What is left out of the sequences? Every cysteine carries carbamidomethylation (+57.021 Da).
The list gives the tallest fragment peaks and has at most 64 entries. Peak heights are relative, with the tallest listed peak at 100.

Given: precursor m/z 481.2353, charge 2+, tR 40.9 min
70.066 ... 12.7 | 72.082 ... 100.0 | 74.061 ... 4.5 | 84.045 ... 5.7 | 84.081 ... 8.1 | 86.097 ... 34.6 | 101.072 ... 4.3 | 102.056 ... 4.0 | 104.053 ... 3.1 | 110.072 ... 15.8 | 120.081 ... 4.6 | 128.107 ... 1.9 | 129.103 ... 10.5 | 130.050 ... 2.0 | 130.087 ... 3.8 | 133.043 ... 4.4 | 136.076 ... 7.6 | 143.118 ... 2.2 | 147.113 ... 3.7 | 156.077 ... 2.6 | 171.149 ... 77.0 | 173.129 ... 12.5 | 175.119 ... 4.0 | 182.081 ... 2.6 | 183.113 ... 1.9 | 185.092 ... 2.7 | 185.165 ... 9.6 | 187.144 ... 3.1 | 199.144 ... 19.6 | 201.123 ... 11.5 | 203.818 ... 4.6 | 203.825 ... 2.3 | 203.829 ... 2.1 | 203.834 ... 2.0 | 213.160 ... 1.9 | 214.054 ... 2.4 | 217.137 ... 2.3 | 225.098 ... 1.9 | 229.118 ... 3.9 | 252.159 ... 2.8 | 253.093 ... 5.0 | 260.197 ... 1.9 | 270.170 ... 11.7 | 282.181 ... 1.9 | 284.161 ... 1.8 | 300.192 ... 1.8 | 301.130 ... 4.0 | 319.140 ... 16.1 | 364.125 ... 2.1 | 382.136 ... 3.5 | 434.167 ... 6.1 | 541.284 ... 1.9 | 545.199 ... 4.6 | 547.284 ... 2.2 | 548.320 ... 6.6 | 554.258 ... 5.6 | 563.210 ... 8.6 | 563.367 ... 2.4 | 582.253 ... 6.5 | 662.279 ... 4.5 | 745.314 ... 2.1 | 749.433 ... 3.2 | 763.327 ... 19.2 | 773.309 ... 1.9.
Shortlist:
* VVTVEDHY (prob. 99%)
Mods: none
Chemical formula: C43H64N10O15
Precursor error: +0.8 ppm
Cleavages seen: 6 of 7
Neutral mass: 960.456 Da
Cleavage: one end was not made by the enzyme
Stretches of unproven order: none
Annotated peaks: 72.082 imm V | 74.061 imm T | 84.045 imm E-H2O | 102.056 imm E | 110.072 imm H | 136.076 imm Y | 171.149 a2 | 173.129 internal VT-CO | 182.081 y1 | 183.113 internal VT-H2O | 199.144 b2 | 201.123 internal VT | 225.098 internal DH-CO | 229.118 internal VE | 253.093 internal DH | 282.181 b3-H2O | 300.192 b3 | 301.130 y2-H2O | 319.140 y2 | 364.125 internal EDH-H2O | 382.136 internal EDH | 434.167 y3 | 545.199 y4-H2O | 563.210 y4 | 662.279 y5 | 745.314 y6-H2O | 763.327 y6

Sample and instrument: The protease here was trypsin. The instrument in this experiment was Q Exactive.